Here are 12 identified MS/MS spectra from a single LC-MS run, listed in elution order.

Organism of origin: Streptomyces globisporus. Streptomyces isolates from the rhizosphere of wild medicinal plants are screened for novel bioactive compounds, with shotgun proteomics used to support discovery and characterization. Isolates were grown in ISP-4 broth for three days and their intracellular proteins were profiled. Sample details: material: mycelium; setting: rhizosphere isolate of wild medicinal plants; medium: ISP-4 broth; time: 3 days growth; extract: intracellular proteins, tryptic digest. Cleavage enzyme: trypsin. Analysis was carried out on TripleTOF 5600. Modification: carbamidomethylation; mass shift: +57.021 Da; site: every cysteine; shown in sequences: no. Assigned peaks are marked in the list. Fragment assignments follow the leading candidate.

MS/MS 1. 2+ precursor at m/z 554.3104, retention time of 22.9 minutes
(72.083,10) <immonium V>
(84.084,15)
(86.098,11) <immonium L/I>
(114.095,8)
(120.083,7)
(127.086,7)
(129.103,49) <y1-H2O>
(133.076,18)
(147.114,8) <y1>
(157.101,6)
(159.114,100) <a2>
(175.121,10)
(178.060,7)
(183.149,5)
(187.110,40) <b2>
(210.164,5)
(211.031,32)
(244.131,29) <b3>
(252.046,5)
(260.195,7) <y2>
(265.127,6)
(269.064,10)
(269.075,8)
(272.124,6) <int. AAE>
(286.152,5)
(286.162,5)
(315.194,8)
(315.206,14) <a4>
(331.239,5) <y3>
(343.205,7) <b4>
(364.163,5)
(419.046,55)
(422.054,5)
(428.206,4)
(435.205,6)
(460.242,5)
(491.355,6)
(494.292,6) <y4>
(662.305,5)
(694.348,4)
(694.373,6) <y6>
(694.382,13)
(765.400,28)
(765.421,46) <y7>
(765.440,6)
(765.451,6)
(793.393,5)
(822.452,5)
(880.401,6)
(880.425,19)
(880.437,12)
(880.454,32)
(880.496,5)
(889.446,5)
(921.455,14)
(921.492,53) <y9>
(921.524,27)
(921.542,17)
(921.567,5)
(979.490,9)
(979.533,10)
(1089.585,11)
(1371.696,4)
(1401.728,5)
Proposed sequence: SVGVAAEYAIK
Reliability: 90%
Also possible: none close
Residues the ladder does not order: S1-V2, A6-E7

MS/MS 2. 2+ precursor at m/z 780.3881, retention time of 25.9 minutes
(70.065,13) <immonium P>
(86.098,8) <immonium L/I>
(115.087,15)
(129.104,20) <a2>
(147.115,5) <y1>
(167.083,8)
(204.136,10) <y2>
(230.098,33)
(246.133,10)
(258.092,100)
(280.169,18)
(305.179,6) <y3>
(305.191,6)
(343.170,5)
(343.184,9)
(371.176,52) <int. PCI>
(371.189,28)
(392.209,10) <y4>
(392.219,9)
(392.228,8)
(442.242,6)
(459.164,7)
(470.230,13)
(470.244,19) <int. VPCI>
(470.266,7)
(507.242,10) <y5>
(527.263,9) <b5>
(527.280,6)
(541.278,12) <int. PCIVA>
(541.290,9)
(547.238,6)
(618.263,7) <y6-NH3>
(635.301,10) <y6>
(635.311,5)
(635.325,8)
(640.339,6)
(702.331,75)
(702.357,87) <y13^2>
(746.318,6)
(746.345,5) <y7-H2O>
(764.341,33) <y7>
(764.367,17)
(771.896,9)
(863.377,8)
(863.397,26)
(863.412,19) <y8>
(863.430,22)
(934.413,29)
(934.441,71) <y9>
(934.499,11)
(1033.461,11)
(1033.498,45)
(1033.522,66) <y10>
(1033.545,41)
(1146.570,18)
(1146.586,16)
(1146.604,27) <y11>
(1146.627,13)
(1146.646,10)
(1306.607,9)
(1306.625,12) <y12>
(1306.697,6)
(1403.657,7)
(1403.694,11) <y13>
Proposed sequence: GVPCIVAVEQDSTGK
Reliability: 99%
Also possible: none close
Residues the ladder does not order: G1-V2

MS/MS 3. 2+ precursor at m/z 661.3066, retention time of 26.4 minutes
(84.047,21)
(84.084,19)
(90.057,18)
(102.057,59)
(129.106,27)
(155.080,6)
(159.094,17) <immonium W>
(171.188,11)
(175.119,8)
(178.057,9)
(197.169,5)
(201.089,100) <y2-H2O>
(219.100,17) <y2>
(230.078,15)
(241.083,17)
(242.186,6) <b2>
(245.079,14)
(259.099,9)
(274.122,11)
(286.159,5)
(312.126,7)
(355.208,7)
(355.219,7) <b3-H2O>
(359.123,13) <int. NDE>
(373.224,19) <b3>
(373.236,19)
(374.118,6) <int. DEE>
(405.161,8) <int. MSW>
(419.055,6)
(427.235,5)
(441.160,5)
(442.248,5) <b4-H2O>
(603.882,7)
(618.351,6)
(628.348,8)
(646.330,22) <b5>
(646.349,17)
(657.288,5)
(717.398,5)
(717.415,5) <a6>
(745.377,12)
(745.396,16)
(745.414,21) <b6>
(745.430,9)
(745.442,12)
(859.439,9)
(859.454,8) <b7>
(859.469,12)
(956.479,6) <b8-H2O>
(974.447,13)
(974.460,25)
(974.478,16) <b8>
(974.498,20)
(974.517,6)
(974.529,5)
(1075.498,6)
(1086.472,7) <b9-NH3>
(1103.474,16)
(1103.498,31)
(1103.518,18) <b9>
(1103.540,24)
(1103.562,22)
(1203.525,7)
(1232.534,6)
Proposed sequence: KLMSWVNDEEA
Reliability: 99%
Also possible: none close
Residues the ladder does not order: K1-L2, S4-W5, E10-A11

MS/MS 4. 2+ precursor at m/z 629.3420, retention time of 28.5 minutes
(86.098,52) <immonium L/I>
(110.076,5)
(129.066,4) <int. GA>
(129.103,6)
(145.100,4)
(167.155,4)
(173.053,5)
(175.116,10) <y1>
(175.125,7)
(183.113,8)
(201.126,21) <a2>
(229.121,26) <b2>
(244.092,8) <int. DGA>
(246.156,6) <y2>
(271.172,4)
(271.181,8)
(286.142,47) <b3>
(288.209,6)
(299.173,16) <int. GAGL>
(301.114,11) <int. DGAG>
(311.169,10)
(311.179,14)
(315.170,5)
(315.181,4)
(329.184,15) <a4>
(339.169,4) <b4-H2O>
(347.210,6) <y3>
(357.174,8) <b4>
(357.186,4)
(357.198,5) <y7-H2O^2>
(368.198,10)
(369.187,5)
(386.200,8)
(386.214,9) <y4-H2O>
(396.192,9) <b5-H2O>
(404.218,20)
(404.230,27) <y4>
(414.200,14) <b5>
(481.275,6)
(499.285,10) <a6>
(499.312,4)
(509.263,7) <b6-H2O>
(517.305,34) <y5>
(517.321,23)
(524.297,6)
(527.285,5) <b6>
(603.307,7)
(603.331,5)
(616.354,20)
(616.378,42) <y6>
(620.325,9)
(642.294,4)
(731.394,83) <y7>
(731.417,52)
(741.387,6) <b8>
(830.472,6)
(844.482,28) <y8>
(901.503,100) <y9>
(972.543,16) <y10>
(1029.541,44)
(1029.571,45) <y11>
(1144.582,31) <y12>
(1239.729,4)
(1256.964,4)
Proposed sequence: LDGAGLDVLGTAR
Reliability: 99%
Also possible: none close
Residues the ladder does not order: none

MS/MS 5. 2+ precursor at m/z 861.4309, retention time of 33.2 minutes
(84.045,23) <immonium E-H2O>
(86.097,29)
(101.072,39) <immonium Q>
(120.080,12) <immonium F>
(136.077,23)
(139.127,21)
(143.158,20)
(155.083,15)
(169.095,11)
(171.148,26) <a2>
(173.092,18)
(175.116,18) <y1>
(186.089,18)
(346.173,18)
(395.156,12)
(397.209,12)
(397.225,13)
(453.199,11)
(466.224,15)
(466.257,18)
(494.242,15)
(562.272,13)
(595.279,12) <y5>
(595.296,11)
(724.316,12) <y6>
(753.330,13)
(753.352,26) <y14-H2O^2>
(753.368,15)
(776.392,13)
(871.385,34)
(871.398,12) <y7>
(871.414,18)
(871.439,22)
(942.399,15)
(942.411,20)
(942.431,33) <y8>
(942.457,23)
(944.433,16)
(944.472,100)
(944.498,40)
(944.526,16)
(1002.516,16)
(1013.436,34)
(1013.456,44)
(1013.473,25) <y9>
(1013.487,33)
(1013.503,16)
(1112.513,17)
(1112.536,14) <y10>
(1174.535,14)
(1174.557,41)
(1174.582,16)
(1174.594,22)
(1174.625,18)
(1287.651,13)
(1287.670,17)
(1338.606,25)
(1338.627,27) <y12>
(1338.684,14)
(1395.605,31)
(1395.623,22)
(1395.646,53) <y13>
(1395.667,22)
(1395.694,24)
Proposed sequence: VVQGPEVAAFEEGFSR
Reliability: 99%
Also possible: none close
Residues the ladder does not order: V1-Q3, P5-E6, E12-S15

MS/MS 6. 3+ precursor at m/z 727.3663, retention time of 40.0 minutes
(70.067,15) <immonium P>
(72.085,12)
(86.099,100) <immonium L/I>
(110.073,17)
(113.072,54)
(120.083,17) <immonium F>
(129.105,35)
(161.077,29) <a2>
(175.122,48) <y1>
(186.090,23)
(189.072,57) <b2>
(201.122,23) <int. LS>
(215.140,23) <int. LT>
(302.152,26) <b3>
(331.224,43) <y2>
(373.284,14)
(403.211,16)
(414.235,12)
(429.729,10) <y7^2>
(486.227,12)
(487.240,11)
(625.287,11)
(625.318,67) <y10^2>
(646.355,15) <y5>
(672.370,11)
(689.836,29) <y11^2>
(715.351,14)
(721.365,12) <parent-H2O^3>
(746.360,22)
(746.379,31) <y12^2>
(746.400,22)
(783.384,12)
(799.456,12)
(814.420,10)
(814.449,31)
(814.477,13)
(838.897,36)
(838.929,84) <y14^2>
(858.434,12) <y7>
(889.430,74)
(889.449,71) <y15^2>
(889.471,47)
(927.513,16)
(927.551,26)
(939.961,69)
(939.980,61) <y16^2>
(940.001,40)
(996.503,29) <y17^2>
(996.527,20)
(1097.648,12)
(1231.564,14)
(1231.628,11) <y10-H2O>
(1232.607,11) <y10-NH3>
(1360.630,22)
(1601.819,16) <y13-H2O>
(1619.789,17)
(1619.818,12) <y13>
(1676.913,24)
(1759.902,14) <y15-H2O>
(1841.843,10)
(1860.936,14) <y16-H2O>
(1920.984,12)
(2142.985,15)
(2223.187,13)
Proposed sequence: GMLTTGQLEPFFPDLSDRR
Reliability: 99%
Also possible: none close
Residues the ladder does not order: G1-M2, P10-F12, P13-D14, L15-D17

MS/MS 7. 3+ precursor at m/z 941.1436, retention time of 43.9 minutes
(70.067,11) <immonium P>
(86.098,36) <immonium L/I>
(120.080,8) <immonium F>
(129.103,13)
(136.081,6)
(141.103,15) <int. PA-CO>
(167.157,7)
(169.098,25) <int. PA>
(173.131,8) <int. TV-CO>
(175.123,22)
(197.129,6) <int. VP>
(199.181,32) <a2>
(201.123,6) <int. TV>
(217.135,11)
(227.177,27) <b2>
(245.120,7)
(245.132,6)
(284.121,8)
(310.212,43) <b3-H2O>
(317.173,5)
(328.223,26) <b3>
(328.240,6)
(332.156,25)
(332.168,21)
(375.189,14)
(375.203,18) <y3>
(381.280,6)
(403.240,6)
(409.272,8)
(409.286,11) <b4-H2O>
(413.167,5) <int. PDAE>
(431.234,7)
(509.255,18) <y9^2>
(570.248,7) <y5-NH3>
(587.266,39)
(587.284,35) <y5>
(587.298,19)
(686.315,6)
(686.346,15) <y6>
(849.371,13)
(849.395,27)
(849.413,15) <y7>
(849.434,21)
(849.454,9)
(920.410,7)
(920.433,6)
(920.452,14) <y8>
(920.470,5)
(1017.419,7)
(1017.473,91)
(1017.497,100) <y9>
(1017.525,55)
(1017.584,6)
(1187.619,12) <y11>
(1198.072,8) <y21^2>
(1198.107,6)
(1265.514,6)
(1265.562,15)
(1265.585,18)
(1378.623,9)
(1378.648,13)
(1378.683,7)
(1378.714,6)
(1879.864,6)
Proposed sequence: LITVPFSFKEIDEDGLPAYVPDAER
Reliability: 90%
Also possible: none close
Residues the ladder does not order: P5-D14, G15-L16, P21-D22, A23-R25

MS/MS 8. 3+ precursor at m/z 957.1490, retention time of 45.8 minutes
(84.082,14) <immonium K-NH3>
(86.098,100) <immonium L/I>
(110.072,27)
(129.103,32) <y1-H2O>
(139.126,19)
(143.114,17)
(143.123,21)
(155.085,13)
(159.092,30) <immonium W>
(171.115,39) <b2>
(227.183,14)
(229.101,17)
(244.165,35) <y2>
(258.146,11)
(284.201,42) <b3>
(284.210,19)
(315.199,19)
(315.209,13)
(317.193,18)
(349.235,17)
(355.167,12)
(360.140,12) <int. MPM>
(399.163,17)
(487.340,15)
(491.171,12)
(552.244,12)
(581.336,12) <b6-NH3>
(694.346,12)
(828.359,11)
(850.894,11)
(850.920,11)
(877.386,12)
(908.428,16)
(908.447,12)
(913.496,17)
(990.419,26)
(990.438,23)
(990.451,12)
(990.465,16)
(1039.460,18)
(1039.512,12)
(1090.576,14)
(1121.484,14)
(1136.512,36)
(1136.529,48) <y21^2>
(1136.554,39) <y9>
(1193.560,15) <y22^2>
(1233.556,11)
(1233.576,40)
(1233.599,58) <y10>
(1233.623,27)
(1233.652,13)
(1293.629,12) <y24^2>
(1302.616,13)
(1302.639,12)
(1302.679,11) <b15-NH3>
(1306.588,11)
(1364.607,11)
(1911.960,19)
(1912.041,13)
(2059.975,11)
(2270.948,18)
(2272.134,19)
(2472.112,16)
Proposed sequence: GILLSNPGGPGGEGLWMPMMMKEELPK
Reliability: 90%
Also possible: none close
Residues the ladder does not order: G1-I2, L4-S5, P7-M17, M19-L25, P26-K27

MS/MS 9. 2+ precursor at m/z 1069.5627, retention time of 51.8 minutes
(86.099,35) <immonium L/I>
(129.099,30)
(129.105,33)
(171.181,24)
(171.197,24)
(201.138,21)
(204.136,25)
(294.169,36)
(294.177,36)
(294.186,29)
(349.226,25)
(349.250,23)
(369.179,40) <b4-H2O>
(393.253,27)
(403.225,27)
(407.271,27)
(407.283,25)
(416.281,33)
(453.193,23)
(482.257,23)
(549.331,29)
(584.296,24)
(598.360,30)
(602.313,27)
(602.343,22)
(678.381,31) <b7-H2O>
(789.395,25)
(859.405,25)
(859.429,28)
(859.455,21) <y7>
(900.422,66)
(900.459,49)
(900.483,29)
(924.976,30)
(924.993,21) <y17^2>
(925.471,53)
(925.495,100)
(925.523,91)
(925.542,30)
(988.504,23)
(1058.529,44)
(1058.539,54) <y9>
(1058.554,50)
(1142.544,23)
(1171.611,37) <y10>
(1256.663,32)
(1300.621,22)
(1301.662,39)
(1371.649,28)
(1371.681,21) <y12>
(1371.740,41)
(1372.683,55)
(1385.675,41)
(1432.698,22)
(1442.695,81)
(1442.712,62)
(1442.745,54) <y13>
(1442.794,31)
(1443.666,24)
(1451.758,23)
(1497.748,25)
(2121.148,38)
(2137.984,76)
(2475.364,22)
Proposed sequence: STTPPVLAAELAQAWADIQR
Reliability: 90%
Also possible: none close
Residues the ladder does not order: S1-T3, P4-L7, A9-E10, A12-Q13, A14-R20

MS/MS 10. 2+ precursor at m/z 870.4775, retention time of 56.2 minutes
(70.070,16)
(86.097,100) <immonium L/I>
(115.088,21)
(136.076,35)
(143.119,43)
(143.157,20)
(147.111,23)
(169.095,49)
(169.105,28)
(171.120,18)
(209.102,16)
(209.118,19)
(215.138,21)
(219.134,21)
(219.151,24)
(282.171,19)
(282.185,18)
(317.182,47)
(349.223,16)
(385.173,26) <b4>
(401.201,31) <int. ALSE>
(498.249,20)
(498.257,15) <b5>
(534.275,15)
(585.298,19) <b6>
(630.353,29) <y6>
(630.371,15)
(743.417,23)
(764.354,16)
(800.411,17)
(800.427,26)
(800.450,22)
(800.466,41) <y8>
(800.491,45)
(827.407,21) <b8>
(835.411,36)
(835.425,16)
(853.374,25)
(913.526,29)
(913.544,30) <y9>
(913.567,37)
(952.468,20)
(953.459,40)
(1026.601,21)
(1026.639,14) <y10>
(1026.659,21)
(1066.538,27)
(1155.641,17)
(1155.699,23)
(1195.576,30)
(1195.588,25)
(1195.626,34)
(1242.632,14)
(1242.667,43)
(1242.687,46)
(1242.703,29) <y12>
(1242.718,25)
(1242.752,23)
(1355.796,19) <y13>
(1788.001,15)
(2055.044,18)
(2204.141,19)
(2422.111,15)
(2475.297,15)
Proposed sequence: TDPALSELLGLALEAAR
Reliability: 90%
Also possible: none close
Residues the ladder does not order: T1-A4, G10-L11, A12-R17

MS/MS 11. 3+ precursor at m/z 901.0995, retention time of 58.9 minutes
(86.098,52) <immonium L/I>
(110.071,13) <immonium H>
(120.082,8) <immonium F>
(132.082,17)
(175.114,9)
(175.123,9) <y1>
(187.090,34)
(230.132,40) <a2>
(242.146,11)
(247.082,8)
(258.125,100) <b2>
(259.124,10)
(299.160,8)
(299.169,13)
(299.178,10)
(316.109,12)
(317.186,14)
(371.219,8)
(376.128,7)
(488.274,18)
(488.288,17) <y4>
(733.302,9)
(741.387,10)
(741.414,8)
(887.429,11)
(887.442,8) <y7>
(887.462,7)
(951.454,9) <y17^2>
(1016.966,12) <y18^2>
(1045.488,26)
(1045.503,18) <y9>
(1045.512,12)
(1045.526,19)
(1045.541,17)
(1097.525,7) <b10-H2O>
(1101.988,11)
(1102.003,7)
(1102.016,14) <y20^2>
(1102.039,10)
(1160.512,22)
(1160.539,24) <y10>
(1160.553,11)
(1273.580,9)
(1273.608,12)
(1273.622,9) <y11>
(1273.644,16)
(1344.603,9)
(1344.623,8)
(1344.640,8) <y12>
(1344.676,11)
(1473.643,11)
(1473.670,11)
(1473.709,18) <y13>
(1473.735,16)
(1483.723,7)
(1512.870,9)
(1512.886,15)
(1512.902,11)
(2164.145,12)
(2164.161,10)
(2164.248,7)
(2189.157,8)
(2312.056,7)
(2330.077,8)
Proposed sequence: AWLQGLMDEAIEALDGTHFDLAER
Reliability: 90%
Also possible: none close
Residues the ladder does not order: A1-W2, L3-Q4, G5-L6, D8-I11, G16-T17, H18-D20, L21-E23

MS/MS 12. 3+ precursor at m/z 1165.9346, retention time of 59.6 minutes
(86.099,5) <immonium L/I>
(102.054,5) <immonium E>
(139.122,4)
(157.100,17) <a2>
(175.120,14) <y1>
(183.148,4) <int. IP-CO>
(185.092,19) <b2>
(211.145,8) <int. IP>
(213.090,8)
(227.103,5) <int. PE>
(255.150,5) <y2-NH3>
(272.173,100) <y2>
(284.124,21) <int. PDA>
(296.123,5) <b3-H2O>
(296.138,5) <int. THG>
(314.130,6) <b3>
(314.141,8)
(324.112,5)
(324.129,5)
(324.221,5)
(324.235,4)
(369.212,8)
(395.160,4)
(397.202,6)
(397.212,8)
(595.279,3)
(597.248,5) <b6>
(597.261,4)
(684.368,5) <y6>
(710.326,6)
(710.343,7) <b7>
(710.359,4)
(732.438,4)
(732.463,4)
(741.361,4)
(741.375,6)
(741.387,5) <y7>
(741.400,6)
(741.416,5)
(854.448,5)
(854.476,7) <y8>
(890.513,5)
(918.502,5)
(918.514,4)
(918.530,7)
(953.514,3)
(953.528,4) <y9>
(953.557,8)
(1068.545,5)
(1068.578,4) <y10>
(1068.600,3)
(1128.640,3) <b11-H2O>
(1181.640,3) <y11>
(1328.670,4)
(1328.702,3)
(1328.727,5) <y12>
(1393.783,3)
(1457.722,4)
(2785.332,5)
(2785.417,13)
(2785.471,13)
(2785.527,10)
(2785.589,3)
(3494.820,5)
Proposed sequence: SPEPDAIPLILTHGWPGSVAEFLDVIGPLSDPR
Reliability: 90%
Also possible: none close
Residues the ladder does not order: S1-P2, P4-A6, P8-E21, P28-D31